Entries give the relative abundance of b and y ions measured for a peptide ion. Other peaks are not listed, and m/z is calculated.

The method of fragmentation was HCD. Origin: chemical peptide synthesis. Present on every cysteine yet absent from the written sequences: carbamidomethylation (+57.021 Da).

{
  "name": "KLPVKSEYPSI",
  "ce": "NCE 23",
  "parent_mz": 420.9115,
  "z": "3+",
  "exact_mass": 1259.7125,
  "peak_mz": [132.102, 219.134, 242.186, 316.187, 339.239, 391.742, 438.307, 473.274, 479.250, 510.274, 521.800, 565.316, 566.402, 782.477, 945.540],
  "RelativeIntensity": [83, 24, 39, 12, 1, 5, 14, 56, 2, 1, 19, 100, 1, 1, 6],
  "ion": ["y1", "y2", "b2", "y3", "b3", "b7²⁺", "b4", "b8²⁺", "y4", "y9²⁺", "b9²⁺", "b10²⁺", "b5", "b7", "b8"]
}

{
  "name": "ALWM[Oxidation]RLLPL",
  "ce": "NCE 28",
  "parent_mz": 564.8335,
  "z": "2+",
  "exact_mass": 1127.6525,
  "peak_mz": [132.102, 185.128, 229.155, 337.676, 342.239, 371.208, 394.218, 450.760, 472.773, 499.286, 529.315, 611.424, 674.344, 758.459, 787.428, 900.512, 944.539, 1057.623],
  "RelativeIntensity": [1, 4, 100, 1, 3, 1, 5, 2, 4, 2, 1, 1, 3, 5, 12, 79, 11, 1],
  "ion": ["y1", "b2", "y2", "b5²⁺", "y3", "b3", "b6²⁺", "b7²⁺", "y7²⁺", "b8²⁺", "y8²⁺", "y5", "b5", "y6", "b6", "b7", "y7", "y8"]
}

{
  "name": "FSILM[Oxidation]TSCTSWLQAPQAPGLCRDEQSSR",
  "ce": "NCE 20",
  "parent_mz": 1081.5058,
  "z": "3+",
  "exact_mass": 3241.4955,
  "peak_mz": [235.108, 348.192, 461.276, 608.311, 652.804, 688.323, 800.878, 836.397, 900.426, 956.968, 1050.008, 1093.524, 1144.048, 1224.063, 1267.579, 1318.103, 1319.117, 1391.621, 1443.665, 1448.163, 1642.760, 1938.909],
  "RelativeIntensity": [7, 11, 11, 12, 61, 19, 100, 36, 35, 22, 24, 22, 18, 28, 36, 63, 53, 40, 8, 23, 11, 5],
  "ion": ["b2", "b3", "b4", "b5", "y11²⁺", "y12²⁺", "y14²⁺", "y15²⁺", "y16²⁺", "y17²⁺", "y18²⁺", "y19²⁺", "y20²⁺", "y21²⁺", "y22²⁺", "y23²⁺", "b23²⁺", "y24²⁺", "b12", "y25²⁺", "b14", "b17"]
}

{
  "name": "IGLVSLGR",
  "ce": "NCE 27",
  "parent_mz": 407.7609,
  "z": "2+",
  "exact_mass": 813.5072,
  "peak_mz": [171.113, 175.119, 232.140, 266.166, 284.197, 322.708, 345.224, 383.265, 432.257, 470.297, 531.325, 644.409, 701.430],
  "RelativeIntensity": [18, 2, 4, 1, 23, 2, 7, 2, 77, 1, 65, 26, 100],
  "ion": ["b2", "y1", "y2", "y5²⁺", "b3", "y6²⁺", "y3", "b4", "y4", "b5", "y5", "y6", "y7"]
}

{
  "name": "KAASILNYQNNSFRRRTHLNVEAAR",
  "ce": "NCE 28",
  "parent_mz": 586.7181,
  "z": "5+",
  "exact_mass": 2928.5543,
  "peak_mz": [175.119, 200.139, 317.193, 358.208, 446.236, 471.293, 552.296, 647.681, 690.367, 726.367, 744.721, 782.736, 820.430, 887.136],
  "RelativeIntensity": [47, 22, 9, 11, 19, 55, 10, 41, 100, 15, 77, 75, 52, 21],
  "ion": ["y1", "b2", "y3", "b4", "y4", "b5", "b10²⁺", "y16³⁺", "y17³⁺", "b13²⁺", "y18³⁺", "y19³⁺", "y20³⁺", "y22³⁺"]
}

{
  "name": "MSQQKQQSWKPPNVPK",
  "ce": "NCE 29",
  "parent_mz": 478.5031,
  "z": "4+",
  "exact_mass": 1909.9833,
  "peak_mz": [147.113, 219.080, 244.166, 326.195, 343.234, 347.138, 366.179, 390.242, 473.724, 475.197, 479.605, 483.282, 522.291, 526.798, 554.330, 564.978, 590.827, 593.988, 651.382, 654.857, 718.904, 731.350, 779.477, 782.933, 784.886, 834.420, 965.557, 1052.589],
  "RelativeIntensity": [14, 10, 49, 18, 2, 1, 2, 6, 1, 2, 4, 3, 4, 10, 8, 10, 4, 100, 60, 7, 9, 2, 6, 9, 2, 2, 2, 1],
  "ion": ["y1", "b2", "y2", "y6²⁺", "y3", "b3", "b6²⁺", "y7²⁺", "b8²⁺", "b4", "y12³⁺", "y8²⁺", "y13³⁺", "y9²⁺", "y5", "y14³⁺", "y10²⁺", "y15³⁺", "y6", "y11²⁺", "y12²⁺", "b6", "y7", "y13²⁺", "b13²⁺", "b14²⁺", "y8", "y9"]
}

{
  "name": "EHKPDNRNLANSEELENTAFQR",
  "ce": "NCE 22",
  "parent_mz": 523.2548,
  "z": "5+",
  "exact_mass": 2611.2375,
  "peak_mz": [175.119, 225.627, 261.145, 267.109, 303.178, 311.669, 368.690, 368.856, 392.535, 395.204, 430.550, 433.212, 450.246, 459.560, 489.754, 502.575, 521.283, 545.589, 583.283, 588.299, 607.283, 622.331, 626.298, 645.321, 664.312, 688.837, 697.995, 736.374, 753.358, 817.880, 865.416, 874.422, 938.943],
  "RelativeIntensity": [6, 6, 7, 3, 15, 6, 7, 2, 9, 2, 9, 2, 100, 5, 1, 17, 67, 53, 18, 6, 2, 22, 29, 9, 17, 4, 8, 20, 9, 39, 7, 13, 6],
  "ion": ["y1", "y3²⁺", "y4²⁺", "b2", "y2", "y5²⁺", "y6²⁺", "b9³⁺", "b10³⁺", "b3", "b11³⁺", "y7²⁺", "y3", "b12³⁺", "y8²⁺", "b13³⁺", "y4", "b14³⁺", "b15³⁺", "b10²⁺", "b5", "y5", "b16³⁺", "b11²⁺", "b17³⁺", "b12²⁺", "b18³⁺", "y6", "b13²⁺", "b14²⁺", "y7", "b15²⁺", "b16²⁺"]
}